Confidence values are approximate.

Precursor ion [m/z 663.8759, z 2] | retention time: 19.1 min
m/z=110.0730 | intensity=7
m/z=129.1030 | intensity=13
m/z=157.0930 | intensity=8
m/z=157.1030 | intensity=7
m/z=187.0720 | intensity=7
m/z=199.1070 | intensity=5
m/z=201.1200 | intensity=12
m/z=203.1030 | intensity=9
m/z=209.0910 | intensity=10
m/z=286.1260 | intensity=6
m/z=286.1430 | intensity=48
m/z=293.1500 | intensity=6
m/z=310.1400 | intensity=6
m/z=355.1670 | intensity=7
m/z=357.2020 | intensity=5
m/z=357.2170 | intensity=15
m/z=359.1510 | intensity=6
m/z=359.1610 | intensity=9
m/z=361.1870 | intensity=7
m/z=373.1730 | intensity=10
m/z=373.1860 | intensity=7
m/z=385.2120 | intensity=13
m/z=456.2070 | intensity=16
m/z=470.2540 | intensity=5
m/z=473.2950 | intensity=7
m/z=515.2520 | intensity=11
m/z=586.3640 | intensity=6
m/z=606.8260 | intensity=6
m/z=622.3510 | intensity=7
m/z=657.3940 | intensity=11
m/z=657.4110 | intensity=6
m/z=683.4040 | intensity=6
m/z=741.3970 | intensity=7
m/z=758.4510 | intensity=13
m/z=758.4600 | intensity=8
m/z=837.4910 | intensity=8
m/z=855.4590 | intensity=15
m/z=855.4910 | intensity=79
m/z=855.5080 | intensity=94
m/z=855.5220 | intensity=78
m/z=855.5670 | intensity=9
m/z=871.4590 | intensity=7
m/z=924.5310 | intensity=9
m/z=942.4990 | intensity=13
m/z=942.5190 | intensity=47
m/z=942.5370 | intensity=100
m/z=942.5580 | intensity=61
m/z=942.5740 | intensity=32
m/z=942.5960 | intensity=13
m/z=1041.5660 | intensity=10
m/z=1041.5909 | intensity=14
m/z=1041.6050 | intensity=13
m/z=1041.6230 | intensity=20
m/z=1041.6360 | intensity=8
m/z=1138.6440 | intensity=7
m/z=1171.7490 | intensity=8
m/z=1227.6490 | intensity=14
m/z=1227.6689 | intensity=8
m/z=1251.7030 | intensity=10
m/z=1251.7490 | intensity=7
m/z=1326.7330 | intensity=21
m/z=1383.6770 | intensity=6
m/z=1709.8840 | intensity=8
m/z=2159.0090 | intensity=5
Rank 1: VGEVSPTALRGALG
Assignment confidence: secure, 99%
Elemental formula: C57H99N17O19 | Calculated mass: 1325.7303 Da | Precursor mass error: +5.2 ppm | Intensity explained: 39% | Precursor neutral mass: 1325.737 Da
Annotated peaks: 129.1030 -> a2 | 157.0930 -> b2 | 286.1430 -> b3 | 357.2170 -> a4 | 373.1730 -> int(GEVS) | 385.2120 -> b4 | 473.2950 -> y5 | 586.3640 -> y6 | 657.4110 -> y7 | 741.3970 -> b8 | 758.4510 -> y8 | 837.4910 -> y9-H2O | 855.5080 -> y9 | 924.5310 -> y10-H2O | 942.5370 -> y10 | 1041.6050 -> y11 | 1138.6440 -> b12 | 1227.6689 -> y13 | 1251.7030 -> b13 | 1326.7330 -> precursor

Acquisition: This one is from Homo sapiens. Experimental condition: run type: fraction series; strain: IHW09013; material: HLA-homozygous B lymphoblastoid cells; medium: RPMI with 15% fetal bovine serum and sodium pyruvate; extract: HLA-DQ-bound peptides (SPVL3 antibody affinity eluate); fraction: RP-HPLC fraction 21. No protease step here; the peptides were measured undigested. Instrument: TripleTOF 5600.